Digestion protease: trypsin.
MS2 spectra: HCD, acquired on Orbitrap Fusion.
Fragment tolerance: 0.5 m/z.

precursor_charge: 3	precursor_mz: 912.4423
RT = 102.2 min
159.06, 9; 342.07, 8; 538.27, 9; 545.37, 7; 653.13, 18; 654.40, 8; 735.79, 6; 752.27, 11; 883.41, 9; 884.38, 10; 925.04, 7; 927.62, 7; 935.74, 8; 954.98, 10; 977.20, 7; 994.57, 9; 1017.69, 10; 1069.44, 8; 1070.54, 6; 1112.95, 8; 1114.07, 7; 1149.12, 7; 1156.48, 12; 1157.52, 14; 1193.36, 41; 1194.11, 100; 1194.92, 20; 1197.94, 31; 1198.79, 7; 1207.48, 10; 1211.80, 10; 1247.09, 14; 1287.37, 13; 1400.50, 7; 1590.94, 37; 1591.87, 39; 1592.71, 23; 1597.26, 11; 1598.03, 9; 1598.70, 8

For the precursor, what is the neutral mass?
(m/z − 1.00728) × 3 = 2734.305 Da.

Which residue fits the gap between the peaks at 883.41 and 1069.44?
The interval measures 186.03 and matches tryptophan (W), residue mass 186.08.

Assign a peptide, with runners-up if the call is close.
IDIPAPDVNTNGQIMSWMVDEYVK 0.99

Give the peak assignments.
1197.94 y21++, 653.13 y5, 1287.37 y10, 1156.48 y9, 752.27 y6, 1207.48 b12, 538.27 y4, 883.41 y7, 159.06 W immonium, 342.07 b3, 1069.44 y8, 1149.12 y20++, 1400.50 y11, 1070.54 y8 isotope

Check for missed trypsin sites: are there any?
No site was missed.

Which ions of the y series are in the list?
y4, y5, y6, y7, y8, y9, y10, y11, y20 and y21.

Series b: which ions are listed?
b3 and b12.

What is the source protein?
Glutamate dehydrogenase (gluD, D6GU59), residues 140 to 163.